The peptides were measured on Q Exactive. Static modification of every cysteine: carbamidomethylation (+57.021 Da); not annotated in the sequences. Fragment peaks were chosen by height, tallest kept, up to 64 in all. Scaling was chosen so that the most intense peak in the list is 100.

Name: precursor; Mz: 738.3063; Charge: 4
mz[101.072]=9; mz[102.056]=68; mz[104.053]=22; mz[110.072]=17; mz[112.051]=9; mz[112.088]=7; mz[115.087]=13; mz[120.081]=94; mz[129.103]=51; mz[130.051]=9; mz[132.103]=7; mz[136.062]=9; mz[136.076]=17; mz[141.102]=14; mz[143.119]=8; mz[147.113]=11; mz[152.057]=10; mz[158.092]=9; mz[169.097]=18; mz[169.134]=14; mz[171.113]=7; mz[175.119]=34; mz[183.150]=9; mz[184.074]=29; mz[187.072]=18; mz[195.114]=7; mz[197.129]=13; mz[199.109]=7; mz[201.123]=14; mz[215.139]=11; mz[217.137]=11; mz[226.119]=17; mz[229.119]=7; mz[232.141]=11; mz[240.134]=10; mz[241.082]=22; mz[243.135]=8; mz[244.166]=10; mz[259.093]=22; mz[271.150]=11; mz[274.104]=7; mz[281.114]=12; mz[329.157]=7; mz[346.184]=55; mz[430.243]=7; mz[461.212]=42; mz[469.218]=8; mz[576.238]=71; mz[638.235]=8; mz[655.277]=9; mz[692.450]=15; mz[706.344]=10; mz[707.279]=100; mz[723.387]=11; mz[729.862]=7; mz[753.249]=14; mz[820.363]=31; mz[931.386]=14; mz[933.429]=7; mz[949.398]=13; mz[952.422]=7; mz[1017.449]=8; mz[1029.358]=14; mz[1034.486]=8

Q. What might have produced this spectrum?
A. {"NRS(+79.97)EADFEKLEAESGEEEIMDDNGR": "secure, 99%"}

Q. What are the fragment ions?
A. 102.056 [E immonium]; 104.053 [M immonium]; 112.088 [R-NH3 immonium]; 120.081 [F immonium]; 158.092 [y1-NH3]; 175.119 [y1]; 187.072 [internal AD]; 215.139 [internal LE-CO]; 232.141 [y2]; 241.082 [internal EE-H2O]; 243.135 [internal LE]; 259.093 [internal EE]; 271.150 [b2]; 274.104 [internal ESG]; 329.157 [y3-NH3]; 346.184 [y3]; 461.212 [y4]; 469.218 [b4-H3PO4]; 576.238 [y5]; 638.235 [b5]; 655.277 [b6-H3PO4]; 707.279 [y6]; 820.363 [y7]; 931.386 [b8-H3PO4]; 949.398 [y8]; 952.422 [b17-H3PO4 2+]

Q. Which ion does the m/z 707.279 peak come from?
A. Ion: y6. m/z: 707.279. Corresponds to the last 6 residues (MDDNGR), charge 1+.

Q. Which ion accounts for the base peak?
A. Peak at m/z 707.279, assigned y6: the last 6 residues (MDDNGR), charge 1+.